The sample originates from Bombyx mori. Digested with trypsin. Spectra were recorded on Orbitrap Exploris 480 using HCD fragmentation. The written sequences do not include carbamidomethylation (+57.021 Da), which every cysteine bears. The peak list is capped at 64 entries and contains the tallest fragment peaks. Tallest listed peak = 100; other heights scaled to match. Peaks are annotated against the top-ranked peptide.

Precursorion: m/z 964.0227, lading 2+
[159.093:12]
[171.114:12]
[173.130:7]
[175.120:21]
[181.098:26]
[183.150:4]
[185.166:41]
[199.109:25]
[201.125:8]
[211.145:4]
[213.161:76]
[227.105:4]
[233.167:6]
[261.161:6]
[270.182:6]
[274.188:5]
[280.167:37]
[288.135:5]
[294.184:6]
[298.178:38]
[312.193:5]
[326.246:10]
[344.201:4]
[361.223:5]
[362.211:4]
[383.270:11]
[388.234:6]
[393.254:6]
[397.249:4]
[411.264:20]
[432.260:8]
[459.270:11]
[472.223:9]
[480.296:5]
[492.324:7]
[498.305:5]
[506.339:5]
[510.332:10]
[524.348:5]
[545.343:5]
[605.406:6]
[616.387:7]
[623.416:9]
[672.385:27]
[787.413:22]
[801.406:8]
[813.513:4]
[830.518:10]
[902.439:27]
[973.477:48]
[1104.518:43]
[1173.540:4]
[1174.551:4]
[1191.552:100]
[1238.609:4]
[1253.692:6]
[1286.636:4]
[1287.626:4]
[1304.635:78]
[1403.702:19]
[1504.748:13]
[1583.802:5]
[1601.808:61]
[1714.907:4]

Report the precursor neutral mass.
Multiplying (m/z − 1.00728) by 2 gives a neutral mass of 1926.031 Da.

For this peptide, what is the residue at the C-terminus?
Arginine, i.e. R.

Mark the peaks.
y1 +R 175.120 | y2 +V 274.188 | y3 +N 388.234 | y4 +A 459.270 | y6 +NV 672.385 | y7 +D 787.413 | y8 +D 902.439 | y9 +A 973.477 | y10 +M 1104.518 | y11 +S 1191.552 | y12 +L 1304.635 | y13 +V 1403.702 | y14 +T 1504.748 | y15 +P 1601.808 | y15^2 801.406 | b2 +VL 213.161 | b3 +L 326.246 | b5 +PT 524.348 | b6 +V 623.416 | y11-H2O 1173.540 | y12-H2O 1286.636 | y15-H2O 1583.802 | b5-H2O 506.339 | b6-H2O 605.406 | a2 185.166 | VA internal 171.114 | TV-CO internal 173.130 | PT-H2O internal 181.098 | LP-CO internal 183.150 | PT internal 199.109 | TV internal 201.125 | LP internal 211.145 | PTV-H2O internal 280.167 | LPT-H2O internal 294.184 | PTV internal 298.178 | LPT internal 312.193 | LPTV internal 411.264 | y11-H2O M+1 1174.551

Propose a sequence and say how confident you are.
VLLPTVLSMADDNVANVR [very high, 99%]

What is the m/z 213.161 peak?
m/z 213.161 is identified as b2, representing the first 2 residues (VL), charge 1+.

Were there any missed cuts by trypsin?
None.

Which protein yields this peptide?
Protein phosphatase PP2A regulatory subunit A (101741612, A0A8R2AHV8), residues 522 to 539 (other genes whose proteins hold it: 1).

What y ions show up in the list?
y1, y2, y3, y4, y6, y7, y8, y9, y10, y11, y12, y13, y14 and y15.